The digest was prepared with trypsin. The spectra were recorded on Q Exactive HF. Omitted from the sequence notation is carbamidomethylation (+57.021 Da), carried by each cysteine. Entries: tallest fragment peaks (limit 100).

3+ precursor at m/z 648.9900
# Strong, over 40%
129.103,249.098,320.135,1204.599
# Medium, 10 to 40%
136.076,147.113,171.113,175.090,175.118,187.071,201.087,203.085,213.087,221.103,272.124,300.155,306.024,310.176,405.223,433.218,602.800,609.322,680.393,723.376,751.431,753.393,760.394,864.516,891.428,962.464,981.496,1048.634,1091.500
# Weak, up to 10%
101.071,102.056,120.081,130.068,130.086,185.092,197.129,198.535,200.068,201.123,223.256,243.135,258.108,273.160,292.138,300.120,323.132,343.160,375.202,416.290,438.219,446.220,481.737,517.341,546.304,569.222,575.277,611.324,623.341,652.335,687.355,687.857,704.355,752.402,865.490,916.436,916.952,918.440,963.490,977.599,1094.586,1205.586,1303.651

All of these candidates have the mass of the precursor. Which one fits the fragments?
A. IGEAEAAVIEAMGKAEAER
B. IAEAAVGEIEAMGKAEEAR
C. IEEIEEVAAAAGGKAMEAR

A; IGEAEAAVIEAMGKAEAER.

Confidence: strong, 90%
Peak assignments: 102.056 Imm-E, 171.113 b2, 175.118 y1, 258.108 internal-GEA, 272.124 internal-AEA, 300.155 b3, 343.160 internal-AEAA, 375.202 y3, 446.220 y8^2, 481.737 y9^2, 575.277 y5, 602.800 y11^2, 652.335 y12^2, 687.857 y13^2, 723.376 y14^2, 760.394 y7, 891.428 y8, 916.436 y18^2, 962.464 y9, 1091.500 y10, 1204.599 y11, 1303.651 y12